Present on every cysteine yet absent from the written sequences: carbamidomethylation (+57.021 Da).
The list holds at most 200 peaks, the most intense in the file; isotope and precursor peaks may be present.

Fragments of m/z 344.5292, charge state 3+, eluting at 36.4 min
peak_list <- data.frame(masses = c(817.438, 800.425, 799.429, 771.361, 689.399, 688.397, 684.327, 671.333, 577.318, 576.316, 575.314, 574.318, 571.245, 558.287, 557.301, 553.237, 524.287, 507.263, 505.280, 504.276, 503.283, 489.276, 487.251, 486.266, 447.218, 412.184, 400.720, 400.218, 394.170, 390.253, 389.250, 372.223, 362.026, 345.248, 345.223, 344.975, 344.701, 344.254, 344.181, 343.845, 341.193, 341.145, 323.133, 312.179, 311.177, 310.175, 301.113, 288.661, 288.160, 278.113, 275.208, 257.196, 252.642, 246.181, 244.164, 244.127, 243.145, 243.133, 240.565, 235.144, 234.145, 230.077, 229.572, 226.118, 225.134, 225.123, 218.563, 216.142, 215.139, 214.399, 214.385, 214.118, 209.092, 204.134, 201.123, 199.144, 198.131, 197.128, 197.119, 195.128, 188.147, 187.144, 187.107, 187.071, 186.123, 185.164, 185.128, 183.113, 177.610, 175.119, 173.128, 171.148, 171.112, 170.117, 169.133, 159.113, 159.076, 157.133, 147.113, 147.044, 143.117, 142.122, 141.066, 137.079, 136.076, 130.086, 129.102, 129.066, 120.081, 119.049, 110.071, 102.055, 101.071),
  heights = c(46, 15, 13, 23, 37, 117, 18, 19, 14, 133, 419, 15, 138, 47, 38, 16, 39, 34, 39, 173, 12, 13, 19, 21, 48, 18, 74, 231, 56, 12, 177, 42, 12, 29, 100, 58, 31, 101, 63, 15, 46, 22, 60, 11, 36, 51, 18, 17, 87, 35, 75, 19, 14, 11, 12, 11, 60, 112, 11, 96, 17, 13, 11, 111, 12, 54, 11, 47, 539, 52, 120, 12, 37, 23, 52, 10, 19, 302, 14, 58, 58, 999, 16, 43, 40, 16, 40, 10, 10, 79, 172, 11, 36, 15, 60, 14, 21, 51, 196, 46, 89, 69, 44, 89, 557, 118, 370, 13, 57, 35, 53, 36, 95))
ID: TIELADNKK
Confidence: very high
Could also be: none
Modified residues: none; Chemical formula: C44H78N12O16; Precursor mass error: -0.1 ppm; Backbone bonds with an ion: 7 of 8; Precursor neutral mass: 1030.566 Da
Peak labels: y1 at 147.113, y2 at 275.208, y3 at 389.250, y3++ at 195.128, y4 at 504.276, y4++ at 252.642, y5 at 575.314, y5++ at 288.160, y6 at 688.397, y7 at 817.438, b2 at 215.139, y1-H2O at 129.102, y1-NH3 at 130.086, y2-H2O at 257.196, y3-NH3 at 372.223, y4-H2O at 486.266, y4-NH3 at 487.251, y4-NH3++ at 244.127, y5-H2O at 557.301, y5-NH3 at 558.287, y7-H2O at 799.429, y7-H2O++ at 400.218, b2-H2O at 197.128, a2 at 187.144, internal LA-CO at 157.133, internal AD-CO at 159.076, internal LA at 185.128, internal AD at 187.071, internal IE-H2O at 225.123, internal DN at 230.077, internal IE at 243.133, internal NK at 243.145, internal ADN at 301.113, immonium E at 102.055, a2 isotope at 188.147, b2-H2O isotope at 198.131, b2 isotope at 216.142, y5++ isotope at 288.661, y3 isotope at 390.253, y7-H2O++ isotope at 400.720, y4 isotope at 505.280, y5 isotope at 576.316, y5 2nd isotope at 577.318, y6 isotope at 689.399

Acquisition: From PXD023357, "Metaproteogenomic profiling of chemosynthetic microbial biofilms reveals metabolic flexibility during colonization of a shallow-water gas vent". The sample: organism: microbial mat metagenome (Epsilon- and Gammaproteobacteria); material: filamentous microbial biofilm; setting: shallow-water marine gas vent, about 3 m depth; extract: total protein, Laemmli buffer and urea, in-gel trypsin digest; method: label-free nanoLC-MS/MS, C18, Q Exactive HF, data-dependent acquisition. Enzyme used for proteolysis: trypsin.